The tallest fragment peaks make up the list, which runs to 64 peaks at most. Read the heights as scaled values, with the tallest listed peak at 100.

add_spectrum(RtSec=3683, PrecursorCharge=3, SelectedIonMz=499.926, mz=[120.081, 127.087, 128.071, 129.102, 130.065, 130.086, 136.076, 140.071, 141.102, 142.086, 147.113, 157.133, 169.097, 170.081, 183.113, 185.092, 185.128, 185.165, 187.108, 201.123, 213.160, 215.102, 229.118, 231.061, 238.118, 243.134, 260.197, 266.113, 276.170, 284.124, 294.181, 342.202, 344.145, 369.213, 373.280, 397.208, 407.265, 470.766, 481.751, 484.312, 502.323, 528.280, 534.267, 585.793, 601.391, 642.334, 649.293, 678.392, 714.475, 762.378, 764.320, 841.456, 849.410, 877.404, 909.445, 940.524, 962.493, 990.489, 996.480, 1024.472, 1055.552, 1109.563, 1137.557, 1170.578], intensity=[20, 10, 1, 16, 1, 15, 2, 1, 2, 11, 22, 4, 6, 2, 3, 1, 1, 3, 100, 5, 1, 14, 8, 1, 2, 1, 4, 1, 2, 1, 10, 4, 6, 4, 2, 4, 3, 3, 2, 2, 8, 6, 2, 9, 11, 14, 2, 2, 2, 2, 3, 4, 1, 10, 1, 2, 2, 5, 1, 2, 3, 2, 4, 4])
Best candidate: DVLDDVYRDIFK
Reliability: secure
Not ruled out: none
Matched intensity: 68% | Cleavages seen: 9 of 11 | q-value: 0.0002 | Protein's organism: Acetivibrio thermocellus | Residues the ladder does not order: D1-V2, R8-D9
Fragment ions: imm. F at 120.081 | y(1)-H2O at 129.102 | y(1)-NH3 at 130.086 | imm. Y at 136.076 | y(1) at 147.113 | int(VL-CO) at 185.165 | a(2) at 187.108 | int(LD-CO) at 201.123 | int(VL) at 213.160 | b(2) at 215.102 | int(LD) at 229.118 | int(DD) at 231.061 | y(2)-H2O at 276.170 | y(2) at 294.181 | int(LDD) at 344.145 | y(3) at 407.265 | y(7)(2+) at 470.766 | y(8)(2+) at 528.280 | int(DVYR) at 534.267 | y(9)(2+) at 585.793 | y(10)(2+) at 642.334 | y(5) at 678.392 | y(6) at 841.456 | y(7) at 940.524 | y(8) at 1055.552 | y(9) at 1170.578

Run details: Experimental condition: organism: SEM1b microbial consortium (Ruminiclostridium thermocellum, Coprothermobacter proteolyticus, Methanothermobacter thermautotrophicus and others); material: cells from culture; medium: spruce cellulose medium; time: 23 h. The protein sample was treated with trypsin for digestion. Fragmentation by HCD; spectra measured on Q Exactive.